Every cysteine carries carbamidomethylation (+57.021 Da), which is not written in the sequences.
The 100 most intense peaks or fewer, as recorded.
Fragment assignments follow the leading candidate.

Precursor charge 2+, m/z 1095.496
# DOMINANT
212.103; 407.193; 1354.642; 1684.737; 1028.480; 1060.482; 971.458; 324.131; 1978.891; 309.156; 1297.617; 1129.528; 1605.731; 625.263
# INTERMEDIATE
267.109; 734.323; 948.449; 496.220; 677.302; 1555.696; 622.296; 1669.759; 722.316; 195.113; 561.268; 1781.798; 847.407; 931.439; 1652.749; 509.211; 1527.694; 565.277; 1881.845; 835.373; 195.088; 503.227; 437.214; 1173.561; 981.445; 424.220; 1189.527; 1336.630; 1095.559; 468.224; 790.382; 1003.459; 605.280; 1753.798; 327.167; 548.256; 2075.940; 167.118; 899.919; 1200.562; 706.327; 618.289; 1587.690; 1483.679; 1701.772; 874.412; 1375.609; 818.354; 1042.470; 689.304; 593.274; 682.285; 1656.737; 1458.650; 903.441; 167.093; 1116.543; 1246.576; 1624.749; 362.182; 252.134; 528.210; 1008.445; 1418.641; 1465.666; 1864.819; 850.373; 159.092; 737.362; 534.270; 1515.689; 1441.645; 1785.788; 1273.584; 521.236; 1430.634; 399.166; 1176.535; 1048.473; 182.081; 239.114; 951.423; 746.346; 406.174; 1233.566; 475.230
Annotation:
182.08: y1 +Y
561.27: y4 +HEI
618.29: y5 +G
746.35: y6 +Q
874.41: y8 +AG
971.46: y9 +P
1028.48: y10 +G
1129.53: y11 +T
1200.56: y12 +A
1297.62: y13 +P
1354.64: y14 +G
1483.68: y15 +E
1669.76: y16 +W
1881.85: y18 +PD
1978.89: y19 +P
2075.94: y20 +P
212.10: b3 +GGP
309.16: b4 +P
521.24: b6 +PD
1336.63: y14-H2O
1465.67: y15-H2O
1652.75: y16-NH3
1864.82: y18-NH3
981.45: y19-NH3(2+)
503.23: b6-H2O
689.30: b7-H2O
818.35: b8-H2O
252.13: GPP internal
324.13: GHE internal
327.17: GPAT internal
399.17: PDW internal
407.19: PPPD internal
424.22: PATGP internal
437.21: GHEI internal
496.22: PPDW internal
528.21: PDWE internal
548.26: PAGQGH internal
593.27: PPPDW internal
625.26: PPDWE internal
682.29: PPDWEG internal
722.32: PPPDWE internal
159.09: imm W
Match: GGPPPDWEGPATGPAGQGHEIY, probability 99%
Modifications: none; Share of listed intensity explained: 52%; Backbone bonds with an ion: 16 of 21; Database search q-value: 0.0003; Protein: RRM domain-containing protein (hrpr-1, Q9NLD1); Protein positions: 182-203; Taxon: Caenorhabditis elegans; Neutral mass: 2188.977 Da; Stretches of unproven order: P5-D6, A15-G16, H19-I21

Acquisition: The sample comes from Caenorhabditis elegans. The sample: strain: syp-4::ha(ie29); gfp::cosa-1(meIs8); genotype: HA-tagged SYP-4, GFP-tagged COSA-1; material: meiotic nuclei from germline; time: young adult (48 hours after L1); medium: peptone-enriched nematode growth medium with E. coli OP50; treatment: bait: anti-HA antibody (SYP-4::HA); extract: anti-HA immunoprecipitation, in-gel digestion. enzyme=chymotrypsin.